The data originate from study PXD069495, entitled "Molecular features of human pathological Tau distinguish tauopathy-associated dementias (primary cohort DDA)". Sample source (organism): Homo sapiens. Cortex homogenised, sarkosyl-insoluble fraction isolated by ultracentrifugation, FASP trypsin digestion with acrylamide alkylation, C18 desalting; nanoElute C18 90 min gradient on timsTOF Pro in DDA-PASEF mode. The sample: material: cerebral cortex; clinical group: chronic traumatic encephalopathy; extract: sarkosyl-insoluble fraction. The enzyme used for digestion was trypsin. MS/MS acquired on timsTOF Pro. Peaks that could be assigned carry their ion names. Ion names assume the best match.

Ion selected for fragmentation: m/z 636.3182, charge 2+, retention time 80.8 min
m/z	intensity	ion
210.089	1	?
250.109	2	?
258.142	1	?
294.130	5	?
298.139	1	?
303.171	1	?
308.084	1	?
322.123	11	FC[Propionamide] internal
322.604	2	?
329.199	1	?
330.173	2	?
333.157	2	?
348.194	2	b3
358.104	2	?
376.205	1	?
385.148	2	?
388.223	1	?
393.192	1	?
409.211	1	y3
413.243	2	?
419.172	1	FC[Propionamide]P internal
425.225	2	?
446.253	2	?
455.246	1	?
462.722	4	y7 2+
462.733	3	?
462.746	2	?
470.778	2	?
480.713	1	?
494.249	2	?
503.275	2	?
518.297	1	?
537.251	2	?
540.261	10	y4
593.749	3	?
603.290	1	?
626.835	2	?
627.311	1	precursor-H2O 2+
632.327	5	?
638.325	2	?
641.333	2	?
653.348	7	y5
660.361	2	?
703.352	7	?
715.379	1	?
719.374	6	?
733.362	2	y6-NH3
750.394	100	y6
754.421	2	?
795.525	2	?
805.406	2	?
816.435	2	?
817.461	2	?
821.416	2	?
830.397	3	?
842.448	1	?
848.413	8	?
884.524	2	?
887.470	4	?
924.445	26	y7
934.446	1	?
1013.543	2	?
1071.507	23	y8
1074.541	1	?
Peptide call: SIFC[Propionamide]PLMSFR (99%)
Chemical formula: C58H90N14O14S2 | Monoisotopic mass: 1270.6202 Da | Cleavages seen: 6 of 9 | Observed mass: 1270.622 Da | Order taken from the database: S1-I2, S8-R10